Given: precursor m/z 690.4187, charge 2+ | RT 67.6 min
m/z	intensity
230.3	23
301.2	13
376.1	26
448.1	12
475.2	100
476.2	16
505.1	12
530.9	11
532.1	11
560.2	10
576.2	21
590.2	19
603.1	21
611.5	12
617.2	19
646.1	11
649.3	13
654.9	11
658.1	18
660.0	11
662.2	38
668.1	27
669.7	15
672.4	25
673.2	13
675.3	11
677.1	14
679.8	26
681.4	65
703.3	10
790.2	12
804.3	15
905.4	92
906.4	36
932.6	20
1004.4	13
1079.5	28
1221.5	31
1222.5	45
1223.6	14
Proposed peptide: (+229.16)-AFGATLDVK(+229.16) (almost certain, 99%)
Molecular formula: C58[13C]8H108N12[15N]2O17; Precursor error: +0.2 ppm; Intensity explained: 54%; Cleavages seen: 8 of 8; Protein match: Protein transport protein Sec23B (SEC23B, Q15437); Taxon: Homo sapiens; Cleavage: one end was not made by the enzyme
Peaks accounted for:
y1	376.1
y2	475.2
y3	590.2
y4	703.3
y5	804.3
y8	1079.5
b1	301.2
b2	448.1
b3	505.1
b4	576.2
b5	677.1
b6	790.2
b7	905.4
b8	1004.4
precursor-H2O^2+	681.4
y2 iso1	476.2
b7 iso1	906.4

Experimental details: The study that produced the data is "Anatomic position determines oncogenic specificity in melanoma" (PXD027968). Organism(s): Homo sapiens. Conditions of this sample: strain: WM3918; material: melanoma cells; genotype: CRKL overexpression; extract: anti-V5 immunoprecipitation; multiplexed groups: V5-tagged CRKL bait (6 replicates) and untagged CRKL control (5 replicates). Enzyme: trypsin. Fragment spectra were generated by CID and measured on Orbitrap Fusion Lumos. The fragment scans are low resolution (about ±0.5 m/z).